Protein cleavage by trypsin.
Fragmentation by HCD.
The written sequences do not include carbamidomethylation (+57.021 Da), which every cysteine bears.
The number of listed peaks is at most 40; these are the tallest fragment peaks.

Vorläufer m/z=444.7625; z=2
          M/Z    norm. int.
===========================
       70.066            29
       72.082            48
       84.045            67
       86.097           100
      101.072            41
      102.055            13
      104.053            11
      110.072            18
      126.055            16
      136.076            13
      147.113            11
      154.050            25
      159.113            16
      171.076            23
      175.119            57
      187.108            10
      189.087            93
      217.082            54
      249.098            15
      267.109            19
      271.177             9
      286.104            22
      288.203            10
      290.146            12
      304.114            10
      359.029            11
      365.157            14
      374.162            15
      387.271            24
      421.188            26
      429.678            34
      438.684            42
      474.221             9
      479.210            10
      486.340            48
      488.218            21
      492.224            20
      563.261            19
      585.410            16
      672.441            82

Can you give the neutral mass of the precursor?
887.510 Da [(m/z − 1.00728) × 2].

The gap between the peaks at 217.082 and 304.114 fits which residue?
The match is serine (S): gap 87.032, residue mass 87.032.

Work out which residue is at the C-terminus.
R = arginine.

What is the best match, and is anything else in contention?
1. SESVVVIR - 0.99

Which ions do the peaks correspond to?
y(1): 175.119
y(2): 288.203
y(3): 387.271
y(4): 486.340
y(5): 585.410
y(6): 672.441
b(2): 217.082
b(3): 304.114
y(2)-NH3: 271.177
b(3)-H2O: 286.104
a(2): 189.087
SV-CO internal: 159.113
SV internal: 187.108
imm(V): 72.082
imm(E-H2O): 84.045
imm(L/I): 86.097
imm(E): 102.055